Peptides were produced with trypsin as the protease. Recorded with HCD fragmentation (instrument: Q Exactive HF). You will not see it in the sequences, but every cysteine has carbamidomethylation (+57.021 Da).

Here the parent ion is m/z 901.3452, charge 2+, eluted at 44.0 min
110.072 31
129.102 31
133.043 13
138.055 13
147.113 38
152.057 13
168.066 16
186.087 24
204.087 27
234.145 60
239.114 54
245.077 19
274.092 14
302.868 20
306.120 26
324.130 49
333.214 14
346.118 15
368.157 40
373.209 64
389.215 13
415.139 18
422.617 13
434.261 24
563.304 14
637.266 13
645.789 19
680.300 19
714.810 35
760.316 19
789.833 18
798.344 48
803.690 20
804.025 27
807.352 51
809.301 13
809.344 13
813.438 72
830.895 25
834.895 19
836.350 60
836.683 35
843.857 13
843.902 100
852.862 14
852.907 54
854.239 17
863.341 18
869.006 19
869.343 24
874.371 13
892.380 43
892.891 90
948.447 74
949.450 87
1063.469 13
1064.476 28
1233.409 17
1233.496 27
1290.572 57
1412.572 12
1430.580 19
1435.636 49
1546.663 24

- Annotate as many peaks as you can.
  129.102: y1-H2O+ | 133.043: imm(C(cam)) | 147.113: y1+ | 186.087: b2+ | 234.145: y2+ | 333.214: y3+ | 346.118: b3+ | 415.139: b4-H3PO4+ | 434.261: y4+ | 563.304: y5+ | 854.239: b7+ | 948.447: y8+ | 949.450: y8+ iso1 | 1063.469: y9+

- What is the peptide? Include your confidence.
  1) ANCS(+79.97)PEDPCQETVSK (near certain, 99%)

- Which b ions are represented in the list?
  b2, b3 and b7.

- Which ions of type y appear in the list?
  y1, y2, y3, y4, y5, y8 and y9.

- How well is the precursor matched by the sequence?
  Computed m/z 901.3421, giving +3.5 ppm error.